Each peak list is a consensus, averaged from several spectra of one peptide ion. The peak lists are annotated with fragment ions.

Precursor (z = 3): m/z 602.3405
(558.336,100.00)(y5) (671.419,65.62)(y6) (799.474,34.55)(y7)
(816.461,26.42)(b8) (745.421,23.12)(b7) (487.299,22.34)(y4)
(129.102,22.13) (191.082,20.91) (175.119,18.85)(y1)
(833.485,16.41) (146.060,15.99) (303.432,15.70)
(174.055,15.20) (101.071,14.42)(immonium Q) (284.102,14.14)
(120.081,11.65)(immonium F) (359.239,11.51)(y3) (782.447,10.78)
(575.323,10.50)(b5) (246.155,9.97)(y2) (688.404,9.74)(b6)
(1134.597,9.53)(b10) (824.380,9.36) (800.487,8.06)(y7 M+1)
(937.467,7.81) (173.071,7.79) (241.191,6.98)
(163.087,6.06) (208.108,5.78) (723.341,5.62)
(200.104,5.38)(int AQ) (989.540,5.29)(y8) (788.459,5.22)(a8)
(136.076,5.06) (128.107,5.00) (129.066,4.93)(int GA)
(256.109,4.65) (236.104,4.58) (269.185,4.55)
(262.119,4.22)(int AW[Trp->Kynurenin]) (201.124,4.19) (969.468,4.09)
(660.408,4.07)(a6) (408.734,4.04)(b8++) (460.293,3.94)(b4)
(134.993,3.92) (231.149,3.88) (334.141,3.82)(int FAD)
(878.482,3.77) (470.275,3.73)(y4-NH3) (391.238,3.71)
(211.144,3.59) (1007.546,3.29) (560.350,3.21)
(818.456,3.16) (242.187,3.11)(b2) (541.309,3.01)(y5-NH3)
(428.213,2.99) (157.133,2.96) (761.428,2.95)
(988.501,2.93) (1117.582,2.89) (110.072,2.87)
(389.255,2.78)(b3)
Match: KIFADLGAW[Trp->Kynurenin]QIAQLAR - 0.99
Modifications: oxidation to kynurenine on W9 | Formula: C83H133N23O22 | Calculated mass: 1803.9996 Da | Share of listed intensity explained: 62% | Bonds covered: 14 of 15 | From protein: Acetyl-coenzyme A carboxylase carboxyl transferase subunit alpha (accA, P0ABD5) | Order not shown by the fragments: K1-I2

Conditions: The sample was obtained from Escherichia coli. The data were collected using HCD fragmentation.